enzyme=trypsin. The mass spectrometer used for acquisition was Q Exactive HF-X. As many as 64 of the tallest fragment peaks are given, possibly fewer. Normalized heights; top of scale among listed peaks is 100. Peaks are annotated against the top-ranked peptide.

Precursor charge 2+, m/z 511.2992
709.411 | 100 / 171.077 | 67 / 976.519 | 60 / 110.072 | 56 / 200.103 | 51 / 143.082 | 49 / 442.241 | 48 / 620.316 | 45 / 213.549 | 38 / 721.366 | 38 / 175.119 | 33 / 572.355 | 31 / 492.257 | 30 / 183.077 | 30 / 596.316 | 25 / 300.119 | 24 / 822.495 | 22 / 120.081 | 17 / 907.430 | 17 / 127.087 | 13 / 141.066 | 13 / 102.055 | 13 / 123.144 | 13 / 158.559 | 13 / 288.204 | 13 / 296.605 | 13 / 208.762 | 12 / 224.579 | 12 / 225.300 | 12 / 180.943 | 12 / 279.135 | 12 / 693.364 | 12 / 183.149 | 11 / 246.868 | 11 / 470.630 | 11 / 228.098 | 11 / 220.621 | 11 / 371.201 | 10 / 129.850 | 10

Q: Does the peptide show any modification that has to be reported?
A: No modification to report.

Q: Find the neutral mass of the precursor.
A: Applying (m/z − 1.00728) × 2 yields 1020.584 Da.

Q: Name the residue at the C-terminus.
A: Arginine [R].

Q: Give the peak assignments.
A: 175.119 [y1 +R]; 288.204 [y2 +L]; 572.355 [y5 +NGI]; 709.411 [y6 +H]; 822.495 [y7 +I]; 200.103 [b2 +AQ]; 183.077 [b2-NH3]; 110.072 [Imm-H]

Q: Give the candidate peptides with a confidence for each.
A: AQIHNGILR (confidence 99%)

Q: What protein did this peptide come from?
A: Basement membrane-specific heparan sulfate proteoglycan core protein (Hspg2, Q05793), residues 1910 to 1918.

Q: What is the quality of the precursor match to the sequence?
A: We calculate m/z 511.2987, so the error is +1.0 ppm.